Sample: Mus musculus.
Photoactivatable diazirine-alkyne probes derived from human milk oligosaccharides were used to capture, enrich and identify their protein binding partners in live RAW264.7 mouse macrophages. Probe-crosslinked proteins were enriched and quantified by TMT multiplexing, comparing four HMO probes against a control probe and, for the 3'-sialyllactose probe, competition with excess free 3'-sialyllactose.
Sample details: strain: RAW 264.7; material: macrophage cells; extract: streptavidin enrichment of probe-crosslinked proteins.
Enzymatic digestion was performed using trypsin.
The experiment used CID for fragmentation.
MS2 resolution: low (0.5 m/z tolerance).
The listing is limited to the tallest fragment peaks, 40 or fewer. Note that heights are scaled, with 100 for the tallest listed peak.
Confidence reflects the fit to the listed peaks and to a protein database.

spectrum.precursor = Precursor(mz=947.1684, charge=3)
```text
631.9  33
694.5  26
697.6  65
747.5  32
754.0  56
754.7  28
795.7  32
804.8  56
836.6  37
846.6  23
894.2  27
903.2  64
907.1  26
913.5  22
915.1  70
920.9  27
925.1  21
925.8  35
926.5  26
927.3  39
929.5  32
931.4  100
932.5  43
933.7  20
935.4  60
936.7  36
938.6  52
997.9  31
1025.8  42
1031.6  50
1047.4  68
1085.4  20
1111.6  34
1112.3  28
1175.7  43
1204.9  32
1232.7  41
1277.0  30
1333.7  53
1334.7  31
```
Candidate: (tmt)-LQVEHPVTEMITGTDLVEW(ox)QLR
Confidence: 70%
Peak assignments: [(631.9, "b9^2+"), (697.6, "b10^2+"), (747.5, "y5"), (754.0, "b11^2+"), (804.8, "b12^2+"), (836.6, "b5"), (846.6, "y6"), (997.9, "b16^2+"), (1047.4, "b17^2+"), (1111.6, "b18^2+"), (1175.7, "y9"), (1232.7, "y10"), (1277.0, "b20^2+"), (1333.7, "y11"), (1334.7, "y11 13C")]